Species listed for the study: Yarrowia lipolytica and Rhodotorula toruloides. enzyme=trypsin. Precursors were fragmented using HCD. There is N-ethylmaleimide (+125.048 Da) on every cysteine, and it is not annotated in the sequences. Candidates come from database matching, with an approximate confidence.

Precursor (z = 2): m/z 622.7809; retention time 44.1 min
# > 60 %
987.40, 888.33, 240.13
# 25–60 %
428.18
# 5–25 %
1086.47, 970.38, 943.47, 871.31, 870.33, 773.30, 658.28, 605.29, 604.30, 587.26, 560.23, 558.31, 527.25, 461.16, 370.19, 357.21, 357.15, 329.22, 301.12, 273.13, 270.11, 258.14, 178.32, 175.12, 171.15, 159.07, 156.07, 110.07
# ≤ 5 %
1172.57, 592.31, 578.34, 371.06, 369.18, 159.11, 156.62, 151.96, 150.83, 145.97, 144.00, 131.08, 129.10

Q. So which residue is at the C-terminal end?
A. Histidine, written H.

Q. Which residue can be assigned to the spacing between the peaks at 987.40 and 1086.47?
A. Here the gap is 99.07, a match for valine (V) with its residue mass of 99.07.

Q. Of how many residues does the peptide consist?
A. Length: 12 residues.

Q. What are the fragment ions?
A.
156.07	y1 +H
270.11	y2 +N
357.15	y3 +S
428.18	y4 +A
527.25	y5 +V
658.28	y6 +M
773.30	y7 +D
888.33	y8 +D
987.40	y9 +V
1086.47	y10 +V
159.07	b2 +AS
258.14	b3 +V
357.21	b4 +V
587.26	b6 +DD
870.33	y8-H2O
871.31	y8-NH3
970.38	y9-NH3
240.13	b3-H2O
131.08	a2
461.16	int(VDDM)
110.07	immonium H

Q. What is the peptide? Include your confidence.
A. ASVVDDMVASNH
Estimated confidence: firm, 99%
Also possible: nothing close

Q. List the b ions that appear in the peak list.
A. b2, b3, b4 and b6.